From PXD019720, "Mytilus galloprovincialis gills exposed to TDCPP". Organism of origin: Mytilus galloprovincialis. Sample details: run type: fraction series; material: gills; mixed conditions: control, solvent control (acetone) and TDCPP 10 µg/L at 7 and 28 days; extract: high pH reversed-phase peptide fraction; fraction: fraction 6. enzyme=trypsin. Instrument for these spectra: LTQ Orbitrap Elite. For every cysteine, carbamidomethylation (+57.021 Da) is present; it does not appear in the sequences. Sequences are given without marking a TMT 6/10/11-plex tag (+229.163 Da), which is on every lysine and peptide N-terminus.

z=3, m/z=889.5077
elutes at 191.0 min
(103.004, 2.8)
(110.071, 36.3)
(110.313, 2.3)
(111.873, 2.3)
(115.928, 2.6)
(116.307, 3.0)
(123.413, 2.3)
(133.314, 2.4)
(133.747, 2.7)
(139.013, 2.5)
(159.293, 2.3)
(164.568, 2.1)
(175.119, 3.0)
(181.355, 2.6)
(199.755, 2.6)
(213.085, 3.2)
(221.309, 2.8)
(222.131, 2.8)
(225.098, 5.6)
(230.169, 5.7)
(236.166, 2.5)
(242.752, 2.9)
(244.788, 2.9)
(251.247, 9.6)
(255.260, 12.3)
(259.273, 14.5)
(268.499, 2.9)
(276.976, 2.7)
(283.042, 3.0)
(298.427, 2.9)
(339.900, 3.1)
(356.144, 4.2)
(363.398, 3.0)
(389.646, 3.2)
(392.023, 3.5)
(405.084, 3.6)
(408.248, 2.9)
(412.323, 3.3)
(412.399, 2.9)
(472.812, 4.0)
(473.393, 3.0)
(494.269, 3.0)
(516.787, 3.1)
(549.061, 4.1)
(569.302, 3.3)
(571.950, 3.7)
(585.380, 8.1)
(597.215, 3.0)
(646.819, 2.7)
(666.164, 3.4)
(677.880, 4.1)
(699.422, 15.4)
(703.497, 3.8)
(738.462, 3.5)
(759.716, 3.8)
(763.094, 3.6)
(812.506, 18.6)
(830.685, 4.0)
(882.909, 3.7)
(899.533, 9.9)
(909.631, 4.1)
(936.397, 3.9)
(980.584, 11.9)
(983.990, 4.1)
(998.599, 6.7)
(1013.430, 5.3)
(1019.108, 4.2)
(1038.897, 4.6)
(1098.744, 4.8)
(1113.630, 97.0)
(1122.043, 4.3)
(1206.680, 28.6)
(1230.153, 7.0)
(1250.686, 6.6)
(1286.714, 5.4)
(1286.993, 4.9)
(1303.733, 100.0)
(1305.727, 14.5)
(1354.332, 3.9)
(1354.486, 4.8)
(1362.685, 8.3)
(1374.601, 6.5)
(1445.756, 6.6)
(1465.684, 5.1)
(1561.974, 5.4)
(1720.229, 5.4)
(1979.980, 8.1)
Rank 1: LLENLSVDHLPPEEIITHVLR (confidence 99%)
Molecular formula: C118[13C]4H201N30[15N]O35
Calculated mass: 2665.5006 Da
Explained intensity: 55%
Observed mass: 2665.501 Da
Residues the ladder does not order: L1-E3, P12-E13, E14-I15, I16-L20
Interpreted peaks:
immonium H 110.071
y1 175.119
cleaved tag 230.169
int(PEE) 356.144
b3 585.380
b4 699.422
y6 738.462
b5 812.506
b6 899.533
y8 980.584
b7 998.599
b8 1113.630
y10 1206.680
b9 1250.686
y11-NH3 1286.714
y11 1303.733